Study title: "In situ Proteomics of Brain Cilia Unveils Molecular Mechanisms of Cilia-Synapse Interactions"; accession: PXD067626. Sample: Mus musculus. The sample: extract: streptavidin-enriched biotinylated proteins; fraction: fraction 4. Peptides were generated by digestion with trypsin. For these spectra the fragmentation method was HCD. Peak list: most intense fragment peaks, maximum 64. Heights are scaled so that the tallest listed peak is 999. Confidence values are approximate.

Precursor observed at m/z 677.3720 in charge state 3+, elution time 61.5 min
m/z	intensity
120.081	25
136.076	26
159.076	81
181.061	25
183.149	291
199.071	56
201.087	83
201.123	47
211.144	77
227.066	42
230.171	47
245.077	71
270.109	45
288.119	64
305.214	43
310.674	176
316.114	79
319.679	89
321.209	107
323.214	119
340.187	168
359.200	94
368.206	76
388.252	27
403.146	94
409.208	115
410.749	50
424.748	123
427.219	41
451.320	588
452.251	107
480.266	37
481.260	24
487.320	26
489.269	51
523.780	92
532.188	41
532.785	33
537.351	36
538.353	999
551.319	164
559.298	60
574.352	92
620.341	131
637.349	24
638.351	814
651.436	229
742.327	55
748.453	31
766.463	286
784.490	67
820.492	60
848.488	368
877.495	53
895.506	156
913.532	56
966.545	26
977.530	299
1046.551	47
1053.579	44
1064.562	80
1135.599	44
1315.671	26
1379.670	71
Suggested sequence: (tmtpro)-M(ox)VSPIESAEDLSK(tmtpro)
Chance of being right: 0.99
Modified residues: a TMTpro tag on the N-terminus, oxidation on M1 and a TMTpro tag on K13
Precursor mass error: +2.1 ppm
Intensity explained: 79%
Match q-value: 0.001
Protein match: Glutamate receptor 2 (Gria2, P23819)
Position in protein: 650-662
Protein's organism: Mus musculus
Measured neutral mass: 2029.094 Da
Stretches of unproven order: P4-I5
What each peak is: 451.320 = y1+ +K(tmtpro) | 538.353 = y2+ +S | 651.436 = y3+ +L | 766.463 = y4+ +D | 895.506 = y5+ +E | 966.545 = y6+ +A | 1053.579 = y7+ +S | 452.251 = b1+ +(tmtpro)-M(ox) | 551.319 = b2+ +V | 638.351 = b3+ +S | 848.488 = b5+ +PI | 977.530 = b6+ +E | 1064.562 = b7+ +S | 1135.599 = b8+ +A | 1379.670 = b10+ +ED | 748.453 = y4-H2O+ | 877.495 = y5-H2O+ | 487.320 = b2-CH4SO+ | 574.352 = b3-CH4SO+ | 620.341 = b3-H2O+ | 784.490 = b5-CH4SO+ | 913.532 = b6-CH4SO+ | 1046.551 = b7-H2O+ | 1315.671 = b10-CH4SO+ | 820.492 = a5+ | 159.076 = int. SA | 183.149 = int. PI-CO | 201.087 = int. AE | 201.123 = int. LS | 211.144 = int. PI | 227.066 = int. ED-H2O | 245.077 = int. ED | 270.109 = int. ESA-H2O | 288.119 = int. ESA | 316.114 = int. AED | 340.187 = int. PIE | 403.146 = int. SAED | 427.219 = int. SPIE | 305.214 = intact tag